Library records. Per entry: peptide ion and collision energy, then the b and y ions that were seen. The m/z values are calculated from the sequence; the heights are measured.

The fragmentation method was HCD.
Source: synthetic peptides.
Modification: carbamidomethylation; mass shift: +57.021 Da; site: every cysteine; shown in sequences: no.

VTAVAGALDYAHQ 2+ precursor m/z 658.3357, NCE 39
147.076 11 y1
201.123 36 b2
272.160 62 b3
284.135 100 y2
355.172 30 y3
371.229 8 b4
518.236 16 y4
633.263 13 y5
746.347 10 y6
817.384 5 y7
874.405 17 y8
945.442 20 y9
1044.511 3 y10
1115.548 3 y11

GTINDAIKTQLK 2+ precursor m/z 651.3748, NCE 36
147.113 44 y1
159.076 28 b2
260.197 38 y2
272.160 5 b3
365.745 2 y6 2+
386.203 12 b4
388.255 22 y3
401.263 8 y7 2+
458.777 11 y8 2+
489.303 100 y4
501.230 5 b5
515.798 36 y9 2+
521.780 1 b10 2+
572.267 4 b6
572.340 14 y10 2+
617.398 88 y5
622.864 4 y11 2+
685.352 4 b7
730.482 51 y6
801.519 55 y7
813.446 2 b8
914.494 6 b9
916.546 50 y8
1030.589 67 y9
1042.553 9 b10
1143.673 7 y10
1155.637 1 b11

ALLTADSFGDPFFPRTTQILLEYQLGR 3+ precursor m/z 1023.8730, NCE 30
175.119 6 y1
185.128 100 b2
232.140 6 y2
298.213 44 b3
345.224 4 y3
383.198 5 y6 2+
399.260 34 b4
470.297 13 b5
473.283 5 y4
496.282 2 y8 2+
585.324 12 b6
636.346 15 y5
672.356 8 b7
765.389 10 y6
819.425 4 b8
844.478 39 y14 2+
876.446 2 b9
878.473 13 y7
918.012 10 y15 2+
991.547 13 y16 2+
991.557 13 y8
1040.073 90 y17 2+
1097.586 5 y18 2+
1104.641 3 y9
1243.147 8 y21 2+
1300.661 5 y22 2+
1336.179 5 y23 2+
1386.703 4 y24 2+

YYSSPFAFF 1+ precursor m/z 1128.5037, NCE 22
313.155 1 y2
327.134 2 b2
384.192 1 y3
414.166 1 b3
501.198 3 b4
531.260 1 y4
598.251 1 b5
628.313 100 y5
715.345 20 y6
745.319 9 b6
802.377 12 y7
816.356 40 b7
963.425 43 b8
965.440 1 y8

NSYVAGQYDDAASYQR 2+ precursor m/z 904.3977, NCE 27
175.119 5 y1
202.082 12 b2
303.178 5 y2
365.146 61 b3
464.214 20 b4
466.241 6 y3
535.251 6 b5
553.273 13 y4
592.273 2 b6
624.310 9 y5
672.794 2 y12 2+
695.347 15 y6
720.331 2 b7
722.329 4 y13 2+
803.860 4 y14 2+
810.374 14 y7
883.394 2 b8
925.401 20 y8
1088.464 43 y9
1216.523 15 y10
1255.523 3 b12
1273.544 77 y11
1344.582 100 y12
1443.650 30 y13
1606.713 4 y14

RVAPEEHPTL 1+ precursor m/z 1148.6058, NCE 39
327.214 44 b3
330.202 52 y3
553.309 88 b5
682.352 100 b6
819.411 37 b7

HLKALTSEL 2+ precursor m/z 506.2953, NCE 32
132.102 57 y1
251.150 100 b2
261.145 18 y2
332.711 22 b6 2+
348.177 10 y3
376.227 41 b7 2+
379.245 17 b3
381.224 7 y7 2+
440.748 76 b8 2+
563.366 52 b5
664.414 40 b6
751.446 36 b7
761.440 52 y7
874.524 27 y8
880.489 42 b8

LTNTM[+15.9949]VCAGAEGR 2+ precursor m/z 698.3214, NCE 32
175.119 4 y1
215.139 12 b2
232.140 21 y2
329.182 4 b3
361.183 10 y3
430.230 6 b4
432.220 6 y4
483.710 4 y9 2+
489.242 32 y5
534.234 7 y10 2+
560.279 34 y6
577.265 5 b5
591.255 3 y11 2+
641.779 1 y12 2+
676.333 3 b6
720.309 100 y7
819.378 70 y8
966.413 25 y9
1067.461 16 y10
1181.504 12 y11
1282.551 2 y12

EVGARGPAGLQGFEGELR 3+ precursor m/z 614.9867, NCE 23
175.119 3 y1
229.118 11 b2
286.140 1 b3
288.203 8 y2
302.158 1 y5 2+
357.177 1 b4
369.698 1 b8 2+
375.693 6 y6 2+
398.209 3 b9 2+
404.203 4 y7 2+
417.246 3 y3
454.751 12 b10 2+
468.233 28 y8 2+
474.267 35 y4
513.278 2 b5
518.780 18 b11 2+
524.775 4 y9 2+
547.291 15 b12 2+
553.285 4 y10 2+
570.299 1 b6
603.310 45 y5
620.825 5 b13 2+
637.330 1 y12 2+
665.841 2 y13 2+
685.347 4 b14 2+
738.389 6 b8
743.892 2 y14 2+
750.378 22 y6
779.410 4 y15 2+
795.411 14 b9
807.400 100 y7
807.921 53 y16 2+
857.455 1 y17 2+
908.495 24 b10
935.458 27 y8
1036.553 4 b11
1048.542 1 y9
1093.575 4 b12
1105.564 2 y10

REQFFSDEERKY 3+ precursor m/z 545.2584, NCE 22
182.081 43 y1
207.608 2 b3 2+
233.642 46 y3 2+
281.143 9 b4 2+
286.151 4 b2
298.164 18 y4 2+
310.176 5 y2
354.677 20 b5 2+
362.685 71 y5 2+
398.193 14 b6 2+
414.210 33 b3
420.198 24 y6 2+
463.714 58 y7 2+
466.277 7 y3
520.228 2 b8 2+
537.249 14 y8 2+
561.278 100 b4
595.320 14 y4
610.783 2 y9 2+
662.799 7 b10 2+
708.346 25 b5
724.362 12 y5
726.847 37 b11 2+
795.378 7 b6
839.389 20 y6
910.405 20 b7
926.421 45 y7
1039.448 5 b8
1168.491 8 b9

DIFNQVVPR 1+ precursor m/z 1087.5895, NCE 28
175.119 2 y1
272.172 20 y2
371.240 6 y3
470.309 4 y4
490.230 5 b4
598.367 8 y5
618.288 25 b5
717.357 38 b6
816.425 18 b7
859.478 5 y7
972.562 100 y8